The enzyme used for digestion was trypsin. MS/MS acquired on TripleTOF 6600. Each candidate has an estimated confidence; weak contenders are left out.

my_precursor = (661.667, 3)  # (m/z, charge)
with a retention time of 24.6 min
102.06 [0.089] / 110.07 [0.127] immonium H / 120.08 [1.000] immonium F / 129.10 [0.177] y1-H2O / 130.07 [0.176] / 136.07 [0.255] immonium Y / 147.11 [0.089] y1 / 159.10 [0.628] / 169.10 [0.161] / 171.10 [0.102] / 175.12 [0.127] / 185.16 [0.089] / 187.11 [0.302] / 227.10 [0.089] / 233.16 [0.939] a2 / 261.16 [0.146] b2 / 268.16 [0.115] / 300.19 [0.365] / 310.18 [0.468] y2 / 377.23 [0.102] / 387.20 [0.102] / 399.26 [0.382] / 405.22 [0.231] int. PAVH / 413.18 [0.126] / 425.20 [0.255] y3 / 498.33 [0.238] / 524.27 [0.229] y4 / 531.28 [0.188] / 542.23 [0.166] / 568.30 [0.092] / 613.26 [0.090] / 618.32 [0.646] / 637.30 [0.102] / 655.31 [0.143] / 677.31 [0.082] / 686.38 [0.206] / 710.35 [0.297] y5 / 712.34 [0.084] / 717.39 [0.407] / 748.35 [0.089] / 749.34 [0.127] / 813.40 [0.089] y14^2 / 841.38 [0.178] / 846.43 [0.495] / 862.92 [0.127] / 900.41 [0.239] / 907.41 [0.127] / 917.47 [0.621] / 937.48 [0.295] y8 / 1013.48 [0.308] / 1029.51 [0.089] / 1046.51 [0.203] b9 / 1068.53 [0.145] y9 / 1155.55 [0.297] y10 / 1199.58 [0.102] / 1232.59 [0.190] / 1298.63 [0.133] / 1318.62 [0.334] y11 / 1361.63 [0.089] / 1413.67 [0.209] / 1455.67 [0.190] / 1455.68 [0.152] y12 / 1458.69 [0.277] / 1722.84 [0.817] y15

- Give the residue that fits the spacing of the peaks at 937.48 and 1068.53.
  With a residue mass of 131.04, methionine (M) matches the gap of 131.05.

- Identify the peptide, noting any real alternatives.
  IFPAVHYSMGGLWVDYK
Probability: 99%

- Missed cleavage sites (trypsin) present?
  Missed sites: 0.

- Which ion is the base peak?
  The annotation at m/z 120.08 is immonium F, which stands for the immonium ion of phenylalanine.